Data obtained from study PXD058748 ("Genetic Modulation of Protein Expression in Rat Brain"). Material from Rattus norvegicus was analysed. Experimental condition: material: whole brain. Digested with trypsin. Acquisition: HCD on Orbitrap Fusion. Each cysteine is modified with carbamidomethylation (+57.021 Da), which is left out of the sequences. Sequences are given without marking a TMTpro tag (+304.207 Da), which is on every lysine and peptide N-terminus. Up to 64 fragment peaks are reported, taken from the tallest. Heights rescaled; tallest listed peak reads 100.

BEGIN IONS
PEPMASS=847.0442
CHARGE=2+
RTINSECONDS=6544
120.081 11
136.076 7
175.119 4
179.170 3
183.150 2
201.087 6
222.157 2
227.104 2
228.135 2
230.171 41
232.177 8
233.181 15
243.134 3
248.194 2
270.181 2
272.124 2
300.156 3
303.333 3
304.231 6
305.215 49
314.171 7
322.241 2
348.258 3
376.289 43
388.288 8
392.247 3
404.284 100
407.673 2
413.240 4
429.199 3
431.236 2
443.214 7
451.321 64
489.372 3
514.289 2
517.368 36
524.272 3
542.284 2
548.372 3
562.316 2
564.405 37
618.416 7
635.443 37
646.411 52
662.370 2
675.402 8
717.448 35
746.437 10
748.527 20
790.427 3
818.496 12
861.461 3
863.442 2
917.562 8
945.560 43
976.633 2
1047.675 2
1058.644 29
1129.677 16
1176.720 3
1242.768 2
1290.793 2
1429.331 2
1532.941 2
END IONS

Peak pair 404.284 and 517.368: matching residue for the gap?
The gap equals 113.084 and corresponds to leucine or isoleucine (L/I), which has a residue mass of 113.084.

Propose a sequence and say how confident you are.
VLEAEVLALK
Confidence: 0.99
Other candidates: nothing close

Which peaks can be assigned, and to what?
201.087 internal EA
243.134 internal LE
300.156 internal AEV
305.215 tag ion
314.171 internal LEA
376.289 a1
404.284 b1
413.240 internal AEVL
429.199 internal EAEV
443.214 internal LEAE
451.321 y1
489.372 a2
517.368 b2
564.405 y2
618.416 a3
635.443 y3
646.411 b3
717.448 b4
748.527 y4
917.562 a6
945.560 b6
976.633 y6
1047.675 y7
1058.644 b7
1129.677 b8
1176.720 y8
1242.768 b9

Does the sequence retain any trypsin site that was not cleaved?
None were missed.

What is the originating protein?
Merlin (Nf2, Q63648), residues 426 to 435.

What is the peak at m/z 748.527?
For m/z 748.527, the assignment is y4: the last 4 residues (LALK), charge 1+.

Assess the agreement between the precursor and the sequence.
m/z (calc) = 847.0414; error = +3.3 ppm.